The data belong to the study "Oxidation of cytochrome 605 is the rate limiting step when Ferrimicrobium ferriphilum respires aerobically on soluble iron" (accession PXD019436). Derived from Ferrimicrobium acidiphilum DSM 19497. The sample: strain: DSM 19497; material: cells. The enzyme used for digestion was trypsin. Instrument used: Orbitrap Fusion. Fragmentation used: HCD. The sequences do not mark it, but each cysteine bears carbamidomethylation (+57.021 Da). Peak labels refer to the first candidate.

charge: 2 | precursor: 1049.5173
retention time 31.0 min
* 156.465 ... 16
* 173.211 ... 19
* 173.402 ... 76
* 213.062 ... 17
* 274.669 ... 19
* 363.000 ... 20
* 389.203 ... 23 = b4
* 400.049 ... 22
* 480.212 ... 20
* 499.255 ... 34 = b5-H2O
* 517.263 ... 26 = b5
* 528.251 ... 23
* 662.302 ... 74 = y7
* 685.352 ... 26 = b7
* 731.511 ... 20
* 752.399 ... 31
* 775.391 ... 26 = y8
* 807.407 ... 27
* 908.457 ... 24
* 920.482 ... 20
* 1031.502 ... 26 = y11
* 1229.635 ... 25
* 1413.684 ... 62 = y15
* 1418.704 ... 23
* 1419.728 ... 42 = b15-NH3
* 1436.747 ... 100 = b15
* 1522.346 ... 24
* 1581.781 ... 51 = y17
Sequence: TSLSQPAPSPTAANLPDTTTAG (confidence 0.90)
Modified residues: none
Molecular formula: C88H144N24O35
Share of listed intensity explained: 54%
Cleavages seen: 6 of 21
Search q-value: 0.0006
Organism: Ferrimicrobium acidiphilum
Neutral mass: 2097.020 Da
Stretches of unproven order: T1-S4, P6-A7, P8-T11, A12-N14, P16-G22